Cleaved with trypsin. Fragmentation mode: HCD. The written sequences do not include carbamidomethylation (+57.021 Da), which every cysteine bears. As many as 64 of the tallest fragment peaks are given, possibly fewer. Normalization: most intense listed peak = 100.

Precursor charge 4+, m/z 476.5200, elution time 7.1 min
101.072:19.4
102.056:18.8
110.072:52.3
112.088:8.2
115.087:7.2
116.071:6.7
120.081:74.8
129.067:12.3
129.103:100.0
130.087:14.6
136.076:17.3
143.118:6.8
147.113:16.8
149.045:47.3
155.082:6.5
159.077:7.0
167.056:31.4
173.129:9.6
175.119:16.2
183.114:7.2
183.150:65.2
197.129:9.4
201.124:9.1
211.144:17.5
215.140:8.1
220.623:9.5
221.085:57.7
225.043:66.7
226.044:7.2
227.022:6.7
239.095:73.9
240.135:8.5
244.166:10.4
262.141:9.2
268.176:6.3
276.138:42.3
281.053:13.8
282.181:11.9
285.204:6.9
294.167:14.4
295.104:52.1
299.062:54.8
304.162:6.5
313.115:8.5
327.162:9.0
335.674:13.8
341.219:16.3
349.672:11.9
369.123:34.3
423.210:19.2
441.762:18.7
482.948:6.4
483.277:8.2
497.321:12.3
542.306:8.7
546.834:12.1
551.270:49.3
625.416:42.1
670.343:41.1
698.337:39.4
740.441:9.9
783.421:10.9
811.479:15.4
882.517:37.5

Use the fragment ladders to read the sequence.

The neutral mass calculated from the precursor m/z 476.5200 and charge 4+ is 1902.051 Da.

y series (read from the C-terminus; start 19.018, water plus a proton):
y1 147.113: +128.095 = K
y2 244.166: +97.053 = P
y3 341.219: +97.053 = P
y4 497.321: +156.102 = R
y5 625.416: +128.095 = K
y6 740.441: +115.025 = D
y7 811.479: +71.038 = A
y8 882.517: +71.038 = A
From the end of the y ladder to the whole peptide (MH+): 1020.54 = a gap that this step does not resolve

b ladder, read from the N-terminal end, beginning with a proton (1.007):
b2 294.167: +293.160 = a gap that fits H + R (order open)
b3 423.210: +129.043 = E
b4 551.270: +128.060 = Q
b5 698.337: +147.067 = F

Between the cleavages of b 698.337 and y 882.517, by the precursor mass: 323.21 = a gap that this step does not resolve

The steps fix {293.160}EQF{323.21}AADKRPPK, where a mass stands for residues that they leave open.

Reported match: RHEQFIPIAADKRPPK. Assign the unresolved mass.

RH weighs 293.160, for the gap of 293.160.
IPI weighs 323.221, for the gap of 323.21.
The peptide's calculated mass is 1902.059 Da.

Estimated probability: 99%
Assigned peaks: 147.11 y(1), 244.17 y(2), 341.22 y(3), 497.32 y(4), 625.42 y(5), 740.44 y(6), 811.48 y(7), 882.52 y(8), 441.76 y(8)++, 546.83 y(10)++, 294.17 b(2), 423.21 b(3), 551.27 b(4), 276.14 b(4)++, 698.34 b(5), 349.67 b(5)++, 129.10 y(1)-H2O, 130.09 y(1)-NH3, 670.34 a(5), 282.18 PIA internal, 101.07 imm. Q, 102.06 imm. E, 110.07 imm. H, 112.09 imm. R-NH3, 120.08 imm. F